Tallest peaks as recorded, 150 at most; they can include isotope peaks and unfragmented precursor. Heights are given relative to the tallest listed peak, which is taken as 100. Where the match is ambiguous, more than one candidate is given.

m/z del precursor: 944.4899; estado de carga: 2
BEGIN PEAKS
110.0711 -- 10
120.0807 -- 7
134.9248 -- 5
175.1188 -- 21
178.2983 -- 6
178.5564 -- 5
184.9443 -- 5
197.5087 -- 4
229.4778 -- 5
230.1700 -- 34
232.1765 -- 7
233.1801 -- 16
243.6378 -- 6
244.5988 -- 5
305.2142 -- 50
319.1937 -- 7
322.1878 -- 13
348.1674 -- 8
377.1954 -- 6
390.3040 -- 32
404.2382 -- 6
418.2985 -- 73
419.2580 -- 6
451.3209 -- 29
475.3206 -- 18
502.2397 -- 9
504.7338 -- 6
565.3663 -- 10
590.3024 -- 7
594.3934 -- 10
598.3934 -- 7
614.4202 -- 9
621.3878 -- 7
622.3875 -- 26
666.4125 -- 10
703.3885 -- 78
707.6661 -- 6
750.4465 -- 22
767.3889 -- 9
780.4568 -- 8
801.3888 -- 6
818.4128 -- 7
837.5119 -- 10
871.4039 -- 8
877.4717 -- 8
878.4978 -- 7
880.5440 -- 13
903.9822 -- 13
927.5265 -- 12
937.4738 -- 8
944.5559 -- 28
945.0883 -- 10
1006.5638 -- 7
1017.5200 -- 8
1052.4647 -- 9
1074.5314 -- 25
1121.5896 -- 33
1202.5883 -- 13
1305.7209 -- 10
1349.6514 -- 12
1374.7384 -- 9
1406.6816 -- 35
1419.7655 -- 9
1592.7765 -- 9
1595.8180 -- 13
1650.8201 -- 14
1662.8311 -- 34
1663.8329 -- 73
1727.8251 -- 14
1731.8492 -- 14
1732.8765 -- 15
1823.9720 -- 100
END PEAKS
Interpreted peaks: y6-64 at 703.3885, b1 at 418.2985, intact tag at 305.2142, y13-64 at 1406.6816, b8 at 1121.5896, a1 at 390.3040, b3 at 622.3875, y10-64 at 1074.5314, b4 at 750.4465, y1 at 175.1188, b2 at 475.3206, y2 at 322.1878, y11-64 at 1202.5883, y12-64 at 1349.6514, a3 at 594.3934, b10 at 1305.7209, y6 at 767.3889, b11 at 1419.7655, b7 at 1006.5638, b6 at 878.4978, immonium F at 120.0807, y7-64 at 818.4128, y5-64 at 590.3024
Hits:
1. [TMTpro]-LGFQGAQDLANM[Oxidation]FR (confidence 99%)
Mods: a TMTpro tag on the N-terminus and oxidation on M12
Mass error: +1.0 ppm
Cleavages seen: 11 of 13
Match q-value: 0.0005

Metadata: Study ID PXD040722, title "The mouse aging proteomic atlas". Taxonomy: Mus musculus. Conditions of this sample: strain: C57BL/6J; genotype: wild type; mixed in run: ages 6, 15, 24 and 30 months. Protein digestion was performed with trypsin. What were the spectra measured on? Orbitrap Fusion Lumos.